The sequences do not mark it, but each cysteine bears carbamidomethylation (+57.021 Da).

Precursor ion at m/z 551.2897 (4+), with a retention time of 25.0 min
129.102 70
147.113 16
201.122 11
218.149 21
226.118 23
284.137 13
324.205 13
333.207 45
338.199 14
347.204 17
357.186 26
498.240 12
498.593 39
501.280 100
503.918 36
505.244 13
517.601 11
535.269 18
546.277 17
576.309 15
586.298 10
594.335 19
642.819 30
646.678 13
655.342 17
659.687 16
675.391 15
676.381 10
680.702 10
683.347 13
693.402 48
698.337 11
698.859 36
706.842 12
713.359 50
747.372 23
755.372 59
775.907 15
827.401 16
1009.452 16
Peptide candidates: {"VKHQTVPQNTGGKNPDPWAK": 0.99}
Molecular formula: C97H152N30O29 | Theoretical neutral mass: 2201.1341 Da | Share of listed intensity explained: 65% | Observed mass: 2201.130 Da
Peak annotations:
ion	m/z
y1	147.113
y2	218.149
y4	501.280
y6	713.359
y6²⁺	357.186
y7	827.401
y10²⁺	535.269
y12²⁺	642.819
y13²⁺	706.842
y14²⁺	755.372
y14³⁺	503.918
b5	594.335
b6	693.402
b6²⁺	347.204
y1-H2O	129.102
y2-NH3	201.122
y13-NH3²⁺	698.337
b6-H2O	675.391
b6-NH3	676.381
b6-H2O²⁺	338.199
PQ internal	226.118
PW internal	284.137

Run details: Sample origin: Homo sapiens. Fragmented by HCD.